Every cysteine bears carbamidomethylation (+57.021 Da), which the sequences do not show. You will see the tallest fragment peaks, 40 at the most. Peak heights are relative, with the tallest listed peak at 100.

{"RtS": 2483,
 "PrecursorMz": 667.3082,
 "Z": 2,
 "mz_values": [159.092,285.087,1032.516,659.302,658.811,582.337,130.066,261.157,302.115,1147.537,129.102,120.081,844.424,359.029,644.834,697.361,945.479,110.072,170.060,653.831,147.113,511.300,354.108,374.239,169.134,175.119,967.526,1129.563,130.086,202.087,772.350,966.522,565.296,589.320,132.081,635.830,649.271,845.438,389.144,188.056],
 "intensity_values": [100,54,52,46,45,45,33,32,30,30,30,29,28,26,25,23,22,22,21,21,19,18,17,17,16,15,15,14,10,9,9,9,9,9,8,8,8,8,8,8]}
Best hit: WDSTFDAHINK [confident, 99%]
PTMs: none | Formula: C60H84N16O19 | Theoretical neutral mass: 1332.6099 Da | Explained intensity: 59% | Source protein: Protein kinase C theta type (PRKCQ, Q04759) | Location: 56-66 | Organism: Homo sapiens | Observed mass: 1332.602 Da
Fragment annotation:
| m/z | ion |
|---|---|
| 159.092 | imm W |
| 1032.516 | y9 |
| 658.811 | precursor-NH3(2+) |
| 582.337 | y5 |
| 261.157 | y2 |
| 302.115 | b2 |
| 1147.537 | y10 |
| 129.102 | y1-H2O |
| 120.081 | imm F |
| 844.424 | y7 |
| 697.361 | y6 |
| 945.479 | y8 |
| 110.072 | imm H |
| 147.113 | y1 |
| 511.300 | y4 |
| 374.239 | y3 |
| 130.086 | y1-NH3 |
| 389.144 | b3 |

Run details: In terms of species, the sample is from Homo sapiens. MS/MS fragmentation: HCD.